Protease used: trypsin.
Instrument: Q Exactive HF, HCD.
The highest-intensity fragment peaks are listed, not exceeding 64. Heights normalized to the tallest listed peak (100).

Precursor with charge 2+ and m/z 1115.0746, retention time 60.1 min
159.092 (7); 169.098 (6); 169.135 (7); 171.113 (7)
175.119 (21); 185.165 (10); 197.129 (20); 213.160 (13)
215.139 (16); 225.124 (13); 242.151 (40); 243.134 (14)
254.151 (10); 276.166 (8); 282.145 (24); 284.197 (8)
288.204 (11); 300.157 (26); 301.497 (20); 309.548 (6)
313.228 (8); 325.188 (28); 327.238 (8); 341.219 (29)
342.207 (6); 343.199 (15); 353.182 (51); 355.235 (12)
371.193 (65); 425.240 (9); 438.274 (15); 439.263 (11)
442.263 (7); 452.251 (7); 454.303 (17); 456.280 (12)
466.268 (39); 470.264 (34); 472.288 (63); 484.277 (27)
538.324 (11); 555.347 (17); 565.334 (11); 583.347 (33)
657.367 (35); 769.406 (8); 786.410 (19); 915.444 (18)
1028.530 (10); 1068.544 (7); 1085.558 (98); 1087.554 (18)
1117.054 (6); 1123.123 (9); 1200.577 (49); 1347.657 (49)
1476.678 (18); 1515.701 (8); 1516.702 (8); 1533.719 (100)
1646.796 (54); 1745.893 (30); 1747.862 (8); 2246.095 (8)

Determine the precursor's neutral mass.
2228.135 Da = 2 × (m/z − 1.00728).

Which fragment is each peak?
| m/z | ion |
|---|---|
| 169.135 | internal PV-CO |
| 171.113 | internal IG |
| 175.119 | y1 |
| 185.165 | internal IV-CO |
| 197.129 | internal PV |
| 213.160 | internal IV |
| 215.139 | a2 |
| 225.124 | b2-H2O |
| 242.151 | internal IGA |
| 243.134 | b2 |
| 276.166 | y2 |
| 282.145 | b3-H2O |
| 284.197 | internal AIV |
| 300.157 | b3 |
| 325.188 | internal QPV |
| 341.219 | internal GAIV |
| 343.199 | a4 |
| 353.182 | b4-H2O |
| 355.235 | internal IGAI |
| 371.193 | b4 |
| 456.280 | a5 |
| 466.268 | b5-H2O |
| 472.288 | y4 |
| 484.277 | b5 |
| 555.347 | a6 |
| 565.334 | b6-H2O |
| 583.347 | b6 |
| 657.367 | y6 |
| 786.410 | y7 |
| 915.444 | y8 |
| 1028.530 | y9 |
| 1068.544 | y10-NH3 |
| 1085.558 | y10 |
| 1200.577 | y11 |
| 1347.657 | y12 |
| 1476.678 | y13 |
| 1515.701 | y14-H2O |
| 1516.702 | y14-NH3 |
| 1533.719 | y14 |
| 1646.796 | y15 |
| 1745.893 | y16 |

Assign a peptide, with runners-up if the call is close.
EIGAIVLGEFN(+0.98)GIEEGQPVTR
Estimated confidence: almost certain

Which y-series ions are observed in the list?
y1, y2, y4, y6, y7, y8, y9, y10, y11, y12, y13, y14, y15 and y16.

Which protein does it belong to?
ATP synthase subunit alpha (atpA, A0ABY6IC07), residues 74 to 94.